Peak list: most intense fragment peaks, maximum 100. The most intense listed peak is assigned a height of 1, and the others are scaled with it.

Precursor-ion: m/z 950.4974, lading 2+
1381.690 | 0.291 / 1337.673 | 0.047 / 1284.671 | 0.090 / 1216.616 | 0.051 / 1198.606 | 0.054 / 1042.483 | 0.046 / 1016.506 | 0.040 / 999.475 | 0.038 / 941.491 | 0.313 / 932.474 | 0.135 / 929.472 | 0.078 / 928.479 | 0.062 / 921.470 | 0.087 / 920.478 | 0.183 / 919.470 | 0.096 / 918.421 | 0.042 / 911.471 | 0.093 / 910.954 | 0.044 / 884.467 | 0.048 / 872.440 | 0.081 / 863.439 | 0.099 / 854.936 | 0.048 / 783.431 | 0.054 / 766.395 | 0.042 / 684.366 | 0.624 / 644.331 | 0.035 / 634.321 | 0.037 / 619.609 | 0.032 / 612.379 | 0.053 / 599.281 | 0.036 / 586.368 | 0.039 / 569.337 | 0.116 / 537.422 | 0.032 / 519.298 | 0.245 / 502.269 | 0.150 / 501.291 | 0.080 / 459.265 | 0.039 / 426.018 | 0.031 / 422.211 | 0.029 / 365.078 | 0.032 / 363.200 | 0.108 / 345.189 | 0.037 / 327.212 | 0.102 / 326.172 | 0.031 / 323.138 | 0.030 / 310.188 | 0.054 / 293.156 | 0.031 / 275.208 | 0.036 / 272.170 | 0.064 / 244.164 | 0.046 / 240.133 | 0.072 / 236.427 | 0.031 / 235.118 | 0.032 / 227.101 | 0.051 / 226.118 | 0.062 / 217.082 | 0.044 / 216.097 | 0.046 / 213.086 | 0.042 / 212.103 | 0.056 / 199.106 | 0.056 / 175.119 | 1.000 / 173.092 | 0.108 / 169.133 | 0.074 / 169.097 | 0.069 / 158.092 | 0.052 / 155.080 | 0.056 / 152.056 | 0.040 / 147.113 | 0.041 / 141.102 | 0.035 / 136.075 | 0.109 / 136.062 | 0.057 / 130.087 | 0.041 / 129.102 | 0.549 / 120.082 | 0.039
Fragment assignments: 175.119 = y(1); 519.298 = y(4); 634.321 = y(5); 1016.506 = y(9); 1216.616 = y(11); 327.212 = b(3); 569.337 = b(5); 684.366 = b(6); 783.431 = b(7); 884.467 = b(8); 1381.690 = b(13); 863.439 = b(16)++; 158.092 = y(1)-NH3; 501.291 = y(4)-H2O; 502.269 = y(4)-NH3; 999.475 = y(9)-NH3; 1198.606 = y(11)-H2O; 310.188 = b(3)-NH3; 766.395 = b(7)-NH3; 941.491 = p-H2O++; 199.106 = int. TP; 345.189 = int. STR
Best match: IGRIEDVTPTPSDSTRR [99%]
Modifications: none
Chemical formula: C78H134N26O29
Backbone bonds with an ion: 8 of 16
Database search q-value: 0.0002
Order not fixed by the main ion series: I1-R3, I4-E5, P9-S12, S14-R16

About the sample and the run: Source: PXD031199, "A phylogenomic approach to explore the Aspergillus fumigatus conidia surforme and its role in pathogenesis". Sample details: material: conidial surface peptides (trypsin shaving); medium: potato dextrose agar. The digest was prepared with trypsin. Instrument used: Q Exactive HF.